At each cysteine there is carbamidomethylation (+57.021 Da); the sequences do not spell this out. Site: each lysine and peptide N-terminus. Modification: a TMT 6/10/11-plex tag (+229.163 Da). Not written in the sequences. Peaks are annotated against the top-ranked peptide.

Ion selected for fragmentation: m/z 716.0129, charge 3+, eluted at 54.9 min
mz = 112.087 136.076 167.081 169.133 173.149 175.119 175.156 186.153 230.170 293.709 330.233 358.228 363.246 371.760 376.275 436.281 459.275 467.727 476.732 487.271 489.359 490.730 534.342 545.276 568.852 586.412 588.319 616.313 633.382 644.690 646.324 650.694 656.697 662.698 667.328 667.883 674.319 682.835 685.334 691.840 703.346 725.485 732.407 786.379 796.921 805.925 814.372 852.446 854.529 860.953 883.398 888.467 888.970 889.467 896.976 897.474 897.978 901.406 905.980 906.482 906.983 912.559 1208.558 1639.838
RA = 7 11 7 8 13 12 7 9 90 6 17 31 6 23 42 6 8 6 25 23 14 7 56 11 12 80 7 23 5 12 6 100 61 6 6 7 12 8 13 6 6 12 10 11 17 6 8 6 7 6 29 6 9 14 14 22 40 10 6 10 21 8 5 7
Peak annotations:
112.09	imm(R-NH3)
230.17	cleaved tag
293.71	y3++
330.23	a1+
358.23	b1+
363.25	y4-NH3++
371.76	y4++
376.28	y1+
436.28	y5++
459.28	a2+
487.27	b2+
489.36	y2+
534.34	y7++
568.85	y8-H3PO4++
586.41	y3+
588.32	a3+
616.31	b3+
685.33	b4-H3PO4+
725.49	y4-NH3+
814.37	b5-H3PO4+
854.53	y5-NH3+
Possible sequences:
  QEES(ph)ES(ph)PVERPLK - almost certain, 99%
Mods: phosphorylation on S4 and phosphorylation on S6
Chemical formula: C80[13C]8H148N20[15N]2O35P2
Precursor mass error: +0.3 ppm
Explained intensity: 45%
Protein match: SRSF protein kinase 1 (SRPK1, Q96SB4)
Species: Homo sapiens
Precursor neutral mass: 2145.017 Da
Stretches of unproven order: S4-S6, P7-V8

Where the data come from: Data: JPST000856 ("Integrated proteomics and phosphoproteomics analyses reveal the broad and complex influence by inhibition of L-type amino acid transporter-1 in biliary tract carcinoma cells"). The sample was sourced from Homo sapiens. Conditions of this sample: strain: KKU-055; material: biliary tract cancer cells; extract: IMAC phosphopeptide enrichment. The sample was digested using trypsin. The instrument was Q Exactive.